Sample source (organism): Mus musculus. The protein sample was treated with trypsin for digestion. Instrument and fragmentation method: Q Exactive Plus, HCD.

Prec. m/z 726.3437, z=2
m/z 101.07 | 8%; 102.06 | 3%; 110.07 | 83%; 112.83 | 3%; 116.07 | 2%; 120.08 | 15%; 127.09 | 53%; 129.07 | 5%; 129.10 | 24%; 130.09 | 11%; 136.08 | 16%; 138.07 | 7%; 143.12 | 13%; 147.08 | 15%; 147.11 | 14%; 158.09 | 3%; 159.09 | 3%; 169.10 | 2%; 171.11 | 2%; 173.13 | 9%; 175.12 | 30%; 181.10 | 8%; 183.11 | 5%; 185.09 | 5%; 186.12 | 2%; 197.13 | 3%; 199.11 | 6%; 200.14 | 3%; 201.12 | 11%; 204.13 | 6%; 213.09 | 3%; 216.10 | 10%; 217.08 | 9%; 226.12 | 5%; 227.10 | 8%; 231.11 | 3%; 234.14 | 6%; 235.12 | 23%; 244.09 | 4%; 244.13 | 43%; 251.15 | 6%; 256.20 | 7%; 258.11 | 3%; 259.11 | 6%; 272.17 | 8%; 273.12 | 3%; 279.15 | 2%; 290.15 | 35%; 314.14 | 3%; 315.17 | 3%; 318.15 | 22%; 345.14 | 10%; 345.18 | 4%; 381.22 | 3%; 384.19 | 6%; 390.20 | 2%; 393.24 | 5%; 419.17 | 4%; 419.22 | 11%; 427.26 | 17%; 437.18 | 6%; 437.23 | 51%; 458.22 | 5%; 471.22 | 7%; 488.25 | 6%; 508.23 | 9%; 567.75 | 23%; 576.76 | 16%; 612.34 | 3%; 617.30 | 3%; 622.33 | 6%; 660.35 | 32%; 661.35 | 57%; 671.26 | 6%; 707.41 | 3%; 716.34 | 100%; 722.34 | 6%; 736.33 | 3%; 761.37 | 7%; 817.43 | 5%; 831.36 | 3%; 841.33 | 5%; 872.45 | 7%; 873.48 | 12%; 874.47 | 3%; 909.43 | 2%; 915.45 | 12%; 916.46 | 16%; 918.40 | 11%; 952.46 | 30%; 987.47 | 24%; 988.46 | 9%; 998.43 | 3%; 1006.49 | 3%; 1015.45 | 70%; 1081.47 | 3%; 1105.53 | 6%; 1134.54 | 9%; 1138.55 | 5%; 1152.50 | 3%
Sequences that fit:
1. WLHPSDPMPTDR [near certain]
PTMs: none; Formula: C64H94N18O19S; Mass error: +4.5 ppm; Share of listed intensity explained: 39%; Cleavages seen: 8 of 11; Organism: Mus musculus; Precursor neutral mass: 1450.673 Da; Residues the ladder does not order: W1-L2, P7-M8, P9-T10
Peak annotations:
110.07 → H immonium
158.09 → y1-NH3
159.09 → W immonium
175.12 → y1
272.17 → a2
273.12 → y2-NH3
290.15 → y2
419.22 → b3-H2O
437.18 → HPSD internal
437.23 → b3
471.22 → y4-NH3
488.25 → y4
508.23 → y9(2+)
567.75 → y10-H2O(2+)
576.76 → y10(2+)
716.34 → y6
736.33 → b6
831.36 → y7
918.40 → y8
998.43 → y9-NH3
1015.45 → y9
1152.50 → y10